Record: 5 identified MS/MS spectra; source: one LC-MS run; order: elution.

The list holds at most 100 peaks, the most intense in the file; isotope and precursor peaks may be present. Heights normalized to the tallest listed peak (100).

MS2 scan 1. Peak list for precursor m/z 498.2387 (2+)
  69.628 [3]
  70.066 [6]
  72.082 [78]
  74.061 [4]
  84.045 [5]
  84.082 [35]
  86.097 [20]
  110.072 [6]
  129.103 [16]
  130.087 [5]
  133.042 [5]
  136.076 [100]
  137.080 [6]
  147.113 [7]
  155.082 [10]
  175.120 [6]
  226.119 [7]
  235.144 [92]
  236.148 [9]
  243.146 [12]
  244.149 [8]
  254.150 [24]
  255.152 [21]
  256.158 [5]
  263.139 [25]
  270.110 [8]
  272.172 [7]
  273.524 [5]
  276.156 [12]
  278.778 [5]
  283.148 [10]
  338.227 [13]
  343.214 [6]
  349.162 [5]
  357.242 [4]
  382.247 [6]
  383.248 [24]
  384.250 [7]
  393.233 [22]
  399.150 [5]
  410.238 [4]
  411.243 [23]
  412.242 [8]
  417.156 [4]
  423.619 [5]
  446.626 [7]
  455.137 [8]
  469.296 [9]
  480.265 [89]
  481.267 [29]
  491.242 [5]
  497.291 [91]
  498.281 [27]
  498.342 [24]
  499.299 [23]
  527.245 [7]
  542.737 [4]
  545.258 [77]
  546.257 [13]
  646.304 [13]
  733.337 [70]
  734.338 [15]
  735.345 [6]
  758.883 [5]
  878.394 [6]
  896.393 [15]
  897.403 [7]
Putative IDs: {"VYSTPGDEK": "99%"}
PTMs: none
Source protein: Alanine/arginine aminopeptidase (AAP1, P37898)
Assignments: 70.066 = imm. P; 72.082 = imm. V; 74.061 = imm. T; 84.045 = imm. E-H2O; 84.082 = imm. K-NH3; 129.103 = y1-H2O; 130.087 = y1-NH3; 136.076 = imm. Y; 137.080 = imm. Y isotope; 147.113 = y1; 155.082 = int. PG; 235.144 = a2; 236.148 = a2 isotope; 263.139 = b2; 270.110 = int. PGD; 276.156 = y2; 399.150 = int. PGDE; 527.245 = y5-H2O; 545.258 = y5; 546.257 = y5 isotope; 646.304 = y6; 733.337 = y7; 734.338 = y7 isotope; 735.345 = y7 2nd isotope; 878.394 = y8-H2O; 896.393 = y8; 897.403 = y8 isotope

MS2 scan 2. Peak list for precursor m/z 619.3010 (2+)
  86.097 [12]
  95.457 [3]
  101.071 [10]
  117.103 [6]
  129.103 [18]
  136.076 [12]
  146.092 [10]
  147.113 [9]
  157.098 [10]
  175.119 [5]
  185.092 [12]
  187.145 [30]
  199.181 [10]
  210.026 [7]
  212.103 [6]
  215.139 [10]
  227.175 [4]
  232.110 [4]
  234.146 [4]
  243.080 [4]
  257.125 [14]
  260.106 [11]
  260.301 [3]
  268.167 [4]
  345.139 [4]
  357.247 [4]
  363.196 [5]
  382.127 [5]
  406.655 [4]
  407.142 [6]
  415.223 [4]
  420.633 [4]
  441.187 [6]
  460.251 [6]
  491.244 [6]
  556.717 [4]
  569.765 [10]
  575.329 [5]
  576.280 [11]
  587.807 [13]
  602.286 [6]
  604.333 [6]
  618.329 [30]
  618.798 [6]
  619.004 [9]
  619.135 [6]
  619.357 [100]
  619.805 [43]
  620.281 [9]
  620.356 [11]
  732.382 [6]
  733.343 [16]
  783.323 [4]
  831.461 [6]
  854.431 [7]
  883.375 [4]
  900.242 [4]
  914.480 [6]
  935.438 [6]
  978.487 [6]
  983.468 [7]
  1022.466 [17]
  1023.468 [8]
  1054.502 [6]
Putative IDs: {"VC(cam)M(ox)VQISQEK": "99%"}
PTMs: carbamidomethylation on C2 and oxidation on M3
Source protein: Phosphoribosylformylglycinamidine synthase (ADE6, P38972)
Assignments: 86.097 = imm. L/I; 101.071 = imm. Q; 129.103 = y1-H2O; 147.113 = y1; 232.110 = a2; 260.106 = b2; 407.142 = b3; 491.244 = y4; 569.765 = y9 2+; 604.333 = y5; 732.382 = y6; 831.461 = y7; 978.487 = y8

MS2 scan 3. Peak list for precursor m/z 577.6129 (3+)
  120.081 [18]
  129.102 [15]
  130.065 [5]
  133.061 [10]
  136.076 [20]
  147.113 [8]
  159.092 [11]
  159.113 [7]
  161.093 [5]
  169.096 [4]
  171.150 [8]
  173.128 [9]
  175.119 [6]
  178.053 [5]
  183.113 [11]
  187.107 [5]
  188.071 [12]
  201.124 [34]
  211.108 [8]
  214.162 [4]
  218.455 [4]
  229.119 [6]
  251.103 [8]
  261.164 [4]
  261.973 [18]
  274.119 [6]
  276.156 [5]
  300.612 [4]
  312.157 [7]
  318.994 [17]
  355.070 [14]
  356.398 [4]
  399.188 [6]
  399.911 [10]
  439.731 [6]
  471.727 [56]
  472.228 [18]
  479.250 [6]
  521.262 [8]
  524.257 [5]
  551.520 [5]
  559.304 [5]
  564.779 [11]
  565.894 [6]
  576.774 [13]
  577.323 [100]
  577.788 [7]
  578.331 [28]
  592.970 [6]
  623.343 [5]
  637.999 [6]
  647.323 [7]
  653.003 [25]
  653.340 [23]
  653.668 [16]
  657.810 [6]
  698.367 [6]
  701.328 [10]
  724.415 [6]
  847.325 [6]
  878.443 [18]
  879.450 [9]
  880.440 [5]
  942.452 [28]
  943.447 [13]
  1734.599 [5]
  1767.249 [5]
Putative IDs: {"EVTSWSVPM(ox)HSAIDR": "99%"}
PTMs: oxidation on M9
Source protein: Coatomer subunit beta' (SEC27, P41811)
Assignments: 159.092 = imm. W; 175.119 = y1; 201.124 = a2; 211.108 = b2-H2O; 229.119 = b2; 312.157 = b3-H2O; 399.188 = b4-H2O; 439.731 = y8-CH4SO 2+; 471.727 = y8 2+; 472.228 = y8 2+ isotope; 521.262 = y9 2+; 564.779 = y10 2+; 657.810 = y11 2+; 698.367 = y6; 701.328 = y12 2+; 942.452 = y8; 943.447 = y8 isotope

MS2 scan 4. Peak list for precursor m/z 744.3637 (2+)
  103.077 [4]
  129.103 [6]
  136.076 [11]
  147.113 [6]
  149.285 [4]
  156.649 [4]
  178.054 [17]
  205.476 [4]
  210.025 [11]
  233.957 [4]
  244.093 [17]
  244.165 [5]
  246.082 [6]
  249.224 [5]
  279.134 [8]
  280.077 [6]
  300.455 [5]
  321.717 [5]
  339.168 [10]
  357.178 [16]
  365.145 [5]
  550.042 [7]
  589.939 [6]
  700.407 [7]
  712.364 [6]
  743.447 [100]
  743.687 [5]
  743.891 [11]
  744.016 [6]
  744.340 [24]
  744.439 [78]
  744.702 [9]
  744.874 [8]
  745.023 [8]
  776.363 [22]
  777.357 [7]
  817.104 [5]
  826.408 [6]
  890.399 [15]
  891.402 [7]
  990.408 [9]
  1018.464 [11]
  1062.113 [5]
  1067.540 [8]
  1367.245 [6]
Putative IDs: {"ENILQNPDM(ox)EIR": "90%"}
PTMs: oxidation on M9
Source protein: Exocyst complex component SEC15 (SEC15, P22224)
Assignments: 244.093 = b2; 339.168 = b3-H2O; 357.178 = b3; 712.364 = b6; 776.363 = y6; 826.408 = y7-CH4SO; 890.399 = y7; 891.402 = y7 isotope; 1018.464 = y8

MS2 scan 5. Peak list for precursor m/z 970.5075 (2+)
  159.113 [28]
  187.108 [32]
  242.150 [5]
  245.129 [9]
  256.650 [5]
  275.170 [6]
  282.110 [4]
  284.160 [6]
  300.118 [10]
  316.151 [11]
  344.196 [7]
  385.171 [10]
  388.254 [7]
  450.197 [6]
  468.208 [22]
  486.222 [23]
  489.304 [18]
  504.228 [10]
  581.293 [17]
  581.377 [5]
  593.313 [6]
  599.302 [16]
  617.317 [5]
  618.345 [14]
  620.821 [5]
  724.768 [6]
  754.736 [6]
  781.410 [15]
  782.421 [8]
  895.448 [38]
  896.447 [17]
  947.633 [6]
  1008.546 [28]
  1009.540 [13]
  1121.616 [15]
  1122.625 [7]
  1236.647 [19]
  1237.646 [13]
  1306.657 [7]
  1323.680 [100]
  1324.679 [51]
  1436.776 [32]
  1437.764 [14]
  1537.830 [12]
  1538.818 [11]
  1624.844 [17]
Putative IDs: {"SVESTISDLLNYETLQK": "90%"}
PTMs: none
Source protein: Endonuclease CUE2 (CUE2, P36075)
Assignments: 159.113 = a2; 187.108 = b2; 242.150 = int. LQ; 275.170 = y2; 316.151 = b3; 385.171 = b4-H2O; 388.254 = y3; 486.222 = b5-H2O; 489.304 = y4; 504.228 = b5; 599.302 = b6-H2O; 617.317 = b6; 618.345 = y5; 781.410 = y6; 782.421 = y6 isotope; 895.448 = y7; 896.447 = y7 isotope; 1008.546 = y8; 1121.616 = y9; 1122.625 = y9 isotope; 1236.647 = y10; 1237.646 = y10 isotope; 1306.657 = y11-NH3; 1323.680 = y11; 1324.679 = y11 isotope; 1436.776 = y12; 1537.830 = y13; 1624.844 = y14

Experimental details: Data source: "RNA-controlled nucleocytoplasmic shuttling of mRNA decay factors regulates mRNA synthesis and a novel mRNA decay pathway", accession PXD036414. The sample analysed here came from Saccharomyces cerevisiae. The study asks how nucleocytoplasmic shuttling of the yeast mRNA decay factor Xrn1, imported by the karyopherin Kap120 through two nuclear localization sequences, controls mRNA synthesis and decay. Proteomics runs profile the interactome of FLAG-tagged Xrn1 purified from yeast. Experimental condition: treatment: anti-FLAG pull-down (bait Xrn1-FLAG); extract: SDS-PAGE in-gel tryptic digest. The proteins underwent trypsin digestion. Spectra were acquired by HCD fragmentation; the instrument was Q Exactive.